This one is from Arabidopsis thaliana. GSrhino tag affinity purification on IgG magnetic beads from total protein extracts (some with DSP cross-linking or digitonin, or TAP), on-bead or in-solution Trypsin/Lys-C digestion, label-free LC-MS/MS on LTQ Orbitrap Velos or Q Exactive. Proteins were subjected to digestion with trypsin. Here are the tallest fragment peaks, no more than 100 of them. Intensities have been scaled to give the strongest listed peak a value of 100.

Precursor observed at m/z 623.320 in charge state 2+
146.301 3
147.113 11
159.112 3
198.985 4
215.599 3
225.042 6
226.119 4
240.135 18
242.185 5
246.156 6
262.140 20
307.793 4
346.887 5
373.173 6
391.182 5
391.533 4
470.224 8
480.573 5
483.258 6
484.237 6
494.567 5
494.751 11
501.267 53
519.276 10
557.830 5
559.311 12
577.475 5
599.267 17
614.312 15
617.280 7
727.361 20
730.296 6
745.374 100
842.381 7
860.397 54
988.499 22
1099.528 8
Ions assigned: 147.11 is y1, 240.14 is b3-18, 242.19 is int IK, 262.14 is y2, 373.17 is y3-18, 391.18 is y3, 470.22 is int KDPE, 483.26 is b5-18, 484.24 is b5-17, 494.75 is y8^2, 501.27 is b5, 519.28 is y4, 599.27 is int PEKED, 614.31 is precursor-18^2, 727.36 is b7, 745.37 is y6, 842.38 is y7-18, 860.40 is y7, 988.50 is y8, 1099.53 is b10
Sequence: GSIKDPEKEDK [99%]
Modified residues: none
Elemental formula: C52H88N14O21
Monoisotopic mass: 1244.6248 Da
Bonds covered: 7 of 10
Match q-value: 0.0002
Precursor neutral mass: 1244.625 Da